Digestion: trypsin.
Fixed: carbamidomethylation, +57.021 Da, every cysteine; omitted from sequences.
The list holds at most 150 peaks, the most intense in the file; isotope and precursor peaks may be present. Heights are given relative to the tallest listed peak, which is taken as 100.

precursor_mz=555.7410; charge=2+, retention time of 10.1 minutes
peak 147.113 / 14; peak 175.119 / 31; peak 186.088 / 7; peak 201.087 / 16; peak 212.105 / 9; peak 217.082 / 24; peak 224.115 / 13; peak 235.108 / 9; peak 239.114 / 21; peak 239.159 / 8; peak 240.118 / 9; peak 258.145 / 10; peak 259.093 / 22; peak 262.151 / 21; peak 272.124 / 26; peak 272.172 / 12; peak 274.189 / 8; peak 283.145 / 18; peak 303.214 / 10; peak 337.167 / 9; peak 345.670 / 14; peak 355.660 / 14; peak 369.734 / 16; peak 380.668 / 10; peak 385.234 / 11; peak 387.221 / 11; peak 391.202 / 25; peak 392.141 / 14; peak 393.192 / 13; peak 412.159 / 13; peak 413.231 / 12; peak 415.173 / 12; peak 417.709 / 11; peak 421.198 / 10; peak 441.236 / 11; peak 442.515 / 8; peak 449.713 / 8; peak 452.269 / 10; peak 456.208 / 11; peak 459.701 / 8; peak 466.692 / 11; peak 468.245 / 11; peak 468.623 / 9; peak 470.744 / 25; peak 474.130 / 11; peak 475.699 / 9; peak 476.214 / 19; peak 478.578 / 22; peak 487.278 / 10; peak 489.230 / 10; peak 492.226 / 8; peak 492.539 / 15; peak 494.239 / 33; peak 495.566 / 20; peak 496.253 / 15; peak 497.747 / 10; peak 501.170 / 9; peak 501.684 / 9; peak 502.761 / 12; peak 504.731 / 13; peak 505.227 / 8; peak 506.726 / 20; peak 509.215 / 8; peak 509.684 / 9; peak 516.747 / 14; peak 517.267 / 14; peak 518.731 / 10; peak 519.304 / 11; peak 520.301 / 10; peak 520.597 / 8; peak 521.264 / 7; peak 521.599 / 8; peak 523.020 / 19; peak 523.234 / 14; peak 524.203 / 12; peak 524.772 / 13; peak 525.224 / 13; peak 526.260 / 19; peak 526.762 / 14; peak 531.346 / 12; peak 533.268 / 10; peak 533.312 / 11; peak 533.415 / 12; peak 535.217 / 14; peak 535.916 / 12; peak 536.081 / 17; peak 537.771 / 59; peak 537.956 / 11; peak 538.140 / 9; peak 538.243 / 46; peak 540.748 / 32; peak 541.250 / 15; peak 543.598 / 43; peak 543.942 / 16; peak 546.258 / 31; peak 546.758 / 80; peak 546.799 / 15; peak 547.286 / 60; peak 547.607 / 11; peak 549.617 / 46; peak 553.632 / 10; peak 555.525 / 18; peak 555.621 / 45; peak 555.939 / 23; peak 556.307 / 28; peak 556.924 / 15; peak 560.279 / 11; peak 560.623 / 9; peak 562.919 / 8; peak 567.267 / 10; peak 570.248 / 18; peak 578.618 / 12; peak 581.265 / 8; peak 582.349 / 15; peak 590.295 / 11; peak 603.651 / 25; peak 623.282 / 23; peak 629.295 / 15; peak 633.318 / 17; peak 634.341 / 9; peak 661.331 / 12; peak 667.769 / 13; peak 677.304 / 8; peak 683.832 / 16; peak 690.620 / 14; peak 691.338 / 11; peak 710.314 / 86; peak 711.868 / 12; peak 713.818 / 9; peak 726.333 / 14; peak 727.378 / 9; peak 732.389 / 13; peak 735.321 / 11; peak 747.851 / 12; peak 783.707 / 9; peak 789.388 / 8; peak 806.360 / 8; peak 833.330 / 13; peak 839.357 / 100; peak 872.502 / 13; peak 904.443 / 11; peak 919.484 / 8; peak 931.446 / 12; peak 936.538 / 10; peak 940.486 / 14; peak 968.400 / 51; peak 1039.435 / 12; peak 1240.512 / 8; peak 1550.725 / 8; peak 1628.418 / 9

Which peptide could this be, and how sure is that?
AAEESETMSR
Confidence: firm, 99%

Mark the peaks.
{"175.119": "y1 +R", "262.151": "y2 +S", "393.192": "y3 +M", "494.239": "y4 +T", "623.282": "y5 +E", "710.314": "y6 +S", "355.660": "y6^2+", "839.357": "y7 +E", "968.400": "y8 +E", "1039.435": "y9 +A", "272.124": "b3 +AAE", "475.699": "y8-H2O^2+"}

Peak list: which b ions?
b3.

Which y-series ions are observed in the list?
y1, y2, y3, y4, y5, y6, y7, y8 and y9.